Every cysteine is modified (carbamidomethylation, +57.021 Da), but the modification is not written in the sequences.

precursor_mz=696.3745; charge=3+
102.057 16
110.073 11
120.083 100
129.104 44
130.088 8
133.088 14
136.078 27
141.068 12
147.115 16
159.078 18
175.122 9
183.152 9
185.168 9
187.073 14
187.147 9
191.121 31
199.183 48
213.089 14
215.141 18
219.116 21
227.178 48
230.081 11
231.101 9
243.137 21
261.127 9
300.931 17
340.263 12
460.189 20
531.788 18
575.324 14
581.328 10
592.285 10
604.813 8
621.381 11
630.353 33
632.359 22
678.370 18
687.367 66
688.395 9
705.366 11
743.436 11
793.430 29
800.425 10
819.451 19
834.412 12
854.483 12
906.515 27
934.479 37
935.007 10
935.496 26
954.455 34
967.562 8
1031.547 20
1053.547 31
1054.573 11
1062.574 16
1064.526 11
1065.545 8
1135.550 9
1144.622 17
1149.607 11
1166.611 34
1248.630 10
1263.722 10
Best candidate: FATIGLHVLATEELMNEAK 0.90
PTMs: none; Calculated monoisotopic mass: 2086.0769 Da; Explained intensity: 27%; Bonds covered: 8 of 18; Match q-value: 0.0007; Source protein: ABC transporter ATP-binding protein (RAK27_10870, A0AAW9K096); Species: Carnobacterium maltaromaticum; Measured neutral mass: 2086.102 Da; Stretches of unproven order: F1-A2, T3-V8, A10-E12, M15-E17
Peak assignments: imm(F) 120.08; y1-H2O 129.10; a2 191.12; b17²⁺ 935.50; b2 219.12; y1 147.12; imm(E) 102.06; y7 834.41; imm(H) 110.07; y6 705.37; y5 592.29; y17²⁺ 935.01; y11 1248.63; y10 1135.55; y1-NH3 130.09

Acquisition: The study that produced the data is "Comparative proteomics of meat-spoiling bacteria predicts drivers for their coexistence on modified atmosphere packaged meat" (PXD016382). The sample: material: bacterial cells; medium: meat simulation medium; time: exponential growth phase. Digestion was done with trypsin. MS instrument: Q Exactive HF-X | fragmentation: HCD.